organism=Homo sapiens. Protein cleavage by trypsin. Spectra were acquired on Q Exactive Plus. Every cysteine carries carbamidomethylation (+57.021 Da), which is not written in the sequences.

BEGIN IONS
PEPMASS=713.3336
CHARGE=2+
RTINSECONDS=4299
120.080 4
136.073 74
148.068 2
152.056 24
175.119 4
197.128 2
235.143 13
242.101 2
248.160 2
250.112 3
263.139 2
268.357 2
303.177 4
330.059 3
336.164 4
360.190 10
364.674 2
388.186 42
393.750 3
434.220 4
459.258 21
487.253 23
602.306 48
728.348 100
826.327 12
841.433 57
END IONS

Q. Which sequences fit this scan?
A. [Gln->pyro-Glu]-QLYVLGS[Phospho]PAMQR
Confidence in the match: 99%
Alternatives: nothing close

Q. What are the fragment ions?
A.
y1	175.12
a2	197.13
YV-CO internal	235.14
YV internal	263.14
y2	303.18
y6-H3PO4++	336.16
a3	360.19
y7-H3PO4++	364.67
b3	388.19
y3	434.22
a4	459.26
b4	487.25
y5	602.31
y7-H3PO4	728.35
y7	826.33
y8-H3PO4	841.43

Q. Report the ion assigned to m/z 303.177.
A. m/z 303.177 is y2: the last 2 residues (QR), charge 1+.

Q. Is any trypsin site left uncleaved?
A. The peptide contains none.

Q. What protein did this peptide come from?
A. Ubiquitin-like modifier-activating enzyme 7 (UBA7, P41226), residues 18 to 29.

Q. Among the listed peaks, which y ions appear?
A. y1, y2, y3, y5 and y7.